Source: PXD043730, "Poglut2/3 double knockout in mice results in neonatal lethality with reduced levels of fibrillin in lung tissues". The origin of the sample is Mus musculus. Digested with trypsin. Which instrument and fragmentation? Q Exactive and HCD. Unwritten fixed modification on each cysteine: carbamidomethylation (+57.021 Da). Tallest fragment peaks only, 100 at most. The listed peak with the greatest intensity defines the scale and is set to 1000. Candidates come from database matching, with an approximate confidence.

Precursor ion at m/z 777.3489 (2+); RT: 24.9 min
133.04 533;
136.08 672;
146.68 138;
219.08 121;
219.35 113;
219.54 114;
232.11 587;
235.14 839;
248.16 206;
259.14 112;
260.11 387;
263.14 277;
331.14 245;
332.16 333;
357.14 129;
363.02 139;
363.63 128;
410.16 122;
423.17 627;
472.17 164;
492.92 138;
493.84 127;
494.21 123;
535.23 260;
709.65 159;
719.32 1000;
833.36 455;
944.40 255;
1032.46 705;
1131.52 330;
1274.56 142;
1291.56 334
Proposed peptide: YVCVAQNPSGDDTK
Estimated probability: 99%
Lower-ranked matches: none close
Elemental formula: C64H100N18O25S | Error: +0.3 ppm | Share of listed intensity explained: 80% | Backbone bonds with an ion: 7 of 13 | Source protein: Immunoglobulin superfamily member 10 (Igsf10, Q3V1M1) | Location: 2182-2195 | Neutral mass: 1552.683 Da
Fragment matches:
133.04  immonium C(cam)
136.08  immonium Y
232.11  int. VC-CO
235.14  a2
248.16  y2
260.11  int. VC
263.14  b2
331.14  int. CVA
357.14  int. PSGD
423.17  b3
472.17  int. PSGDD
535.23  y5
719.32  y7
833.36  y8
944.40  y9-NH3
1032.46  y10
1131.52  y11
1291.56  y12